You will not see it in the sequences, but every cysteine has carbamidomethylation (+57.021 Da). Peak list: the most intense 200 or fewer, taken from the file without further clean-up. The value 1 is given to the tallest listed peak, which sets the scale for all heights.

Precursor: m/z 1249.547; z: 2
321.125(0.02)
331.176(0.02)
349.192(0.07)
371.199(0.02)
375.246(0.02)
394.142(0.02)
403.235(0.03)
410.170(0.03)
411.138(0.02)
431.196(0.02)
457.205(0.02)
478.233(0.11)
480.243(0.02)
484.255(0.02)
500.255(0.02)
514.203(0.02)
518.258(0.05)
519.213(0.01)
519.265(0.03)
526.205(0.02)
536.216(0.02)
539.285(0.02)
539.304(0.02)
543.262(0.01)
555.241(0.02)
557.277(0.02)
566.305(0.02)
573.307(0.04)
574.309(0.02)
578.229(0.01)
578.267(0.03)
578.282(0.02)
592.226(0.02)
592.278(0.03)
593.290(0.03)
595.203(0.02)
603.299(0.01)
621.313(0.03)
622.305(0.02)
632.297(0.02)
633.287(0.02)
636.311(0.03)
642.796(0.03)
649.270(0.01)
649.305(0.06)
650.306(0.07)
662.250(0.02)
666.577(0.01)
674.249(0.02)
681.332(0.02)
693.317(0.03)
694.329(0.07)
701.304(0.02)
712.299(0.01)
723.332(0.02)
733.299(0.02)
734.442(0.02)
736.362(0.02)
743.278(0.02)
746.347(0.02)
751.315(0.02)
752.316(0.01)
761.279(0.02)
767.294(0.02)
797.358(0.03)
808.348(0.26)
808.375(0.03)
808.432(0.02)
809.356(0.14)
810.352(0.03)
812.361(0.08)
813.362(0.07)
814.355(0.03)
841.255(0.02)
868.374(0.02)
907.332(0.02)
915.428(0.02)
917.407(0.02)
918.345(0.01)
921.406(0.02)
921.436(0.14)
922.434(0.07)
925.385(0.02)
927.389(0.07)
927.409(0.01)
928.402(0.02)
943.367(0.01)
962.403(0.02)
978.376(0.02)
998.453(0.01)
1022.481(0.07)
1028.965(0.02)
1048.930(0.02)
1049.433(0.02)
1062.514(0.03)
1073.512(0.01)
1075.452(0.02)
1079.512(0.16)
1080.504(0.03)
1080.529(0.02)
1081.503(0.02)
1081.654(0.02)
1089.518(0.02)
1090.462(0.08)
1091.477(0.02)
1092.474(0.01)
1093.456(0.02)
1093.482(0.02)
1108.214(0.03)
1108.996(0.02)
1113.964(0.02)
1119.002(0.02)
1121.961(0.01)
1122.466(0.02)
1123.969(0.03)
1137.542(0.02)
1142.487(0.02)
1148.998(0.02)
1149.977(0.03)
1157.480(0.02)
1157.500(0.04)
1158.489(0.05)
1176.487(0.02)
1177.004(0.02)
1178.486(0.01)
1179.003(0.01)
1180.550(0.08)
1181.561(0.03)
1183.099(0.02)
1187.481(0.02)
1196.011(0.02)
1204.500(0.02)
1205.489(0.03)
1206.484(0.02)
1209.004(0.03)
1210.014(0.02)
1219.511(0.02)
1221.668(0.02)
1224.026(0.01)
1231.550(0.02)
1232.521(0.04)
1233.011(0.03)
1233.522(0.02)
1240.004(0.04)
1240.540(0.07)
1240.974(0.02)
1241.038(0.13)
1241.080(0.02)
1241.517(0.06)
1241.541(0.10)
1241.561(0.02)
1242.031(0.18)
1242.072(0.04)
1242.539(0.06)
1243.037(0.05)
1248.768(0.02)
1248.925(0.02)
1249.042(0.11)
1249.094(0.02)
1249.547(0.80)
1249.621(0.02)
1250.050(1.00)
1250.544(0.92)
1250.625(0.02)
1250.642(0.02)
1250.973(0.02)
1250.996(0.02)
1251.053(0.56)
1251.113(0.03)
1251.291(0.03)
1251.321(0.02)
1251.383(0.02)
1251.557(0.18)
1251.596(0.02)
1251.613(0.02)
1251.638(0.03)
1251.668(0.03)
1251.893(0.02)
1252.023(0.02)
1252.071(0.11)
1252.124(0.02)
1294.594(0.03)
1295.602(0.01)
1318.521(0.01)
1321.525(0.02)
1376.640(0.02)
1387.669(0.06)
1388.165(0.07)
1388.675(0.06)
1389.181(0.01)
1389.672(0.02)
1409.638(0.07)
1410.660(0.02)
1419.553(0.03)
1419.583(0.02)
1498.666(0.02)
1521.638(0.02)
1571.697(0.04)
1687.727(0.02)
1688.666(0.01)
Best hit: ALAFDMYDYNNTGTIDTNEMAK
Certainty: confident
Modified residues: none
Elemental formula: C107H160N26O39S2
Intensity explained: 52%
Measured neutral mass: 2497.079 Da
Peak identities: y3+ 349.19 | int FDM 394.14 | b4+ 403.24 | y4+ 478.23 | b5-H2O+ 500.26 | b5+ 518.26 | b5+ isotope 519.27 | y5+ 592.28 | b6+ 649.31 | y6+ 693.32 | y7+ 808.35 | y7+ isotope 809.36 | y7+ 2nd isotope 810.35 | b7+ 812.36 | b7+ isotope 813.36 | y8+ 921.44 | y8+ isotope 922.43 | y16++ 925.39 | b8+ 927.39 | y9+ 1022.48 | y10+ 1079.51 | b9+ 1090.46 | y19++ 1121.96 | y19++ isotope 1122.47 | y20++ 1157.50 | y11+ 1180.55 | y11+ isotope 1181.56 | b10-NH3+ 1187.48 | b10+ 1204.50 | precursor-H2O++ 1240.54 | precursor-NH3++ 1241.04 | precursor-NH3++ isotope 1241.54 | precursor++ 1249.55 | precursor++ isotope 1250.05 | precursor++ 2nd isotope 1250.54 | y12+ 1294.59 | y12+ isotope 1295.60 | b11+ 1318.52 | b12+ 1419.58 | y14+ 1571.70

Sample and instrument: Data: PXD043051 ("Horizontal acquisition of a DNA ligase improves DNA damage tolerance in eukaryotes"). The biological source of the sample is Adineta vaga. The peptides come from proteins digested with trypsin. MS instrument: timsTOF Pro.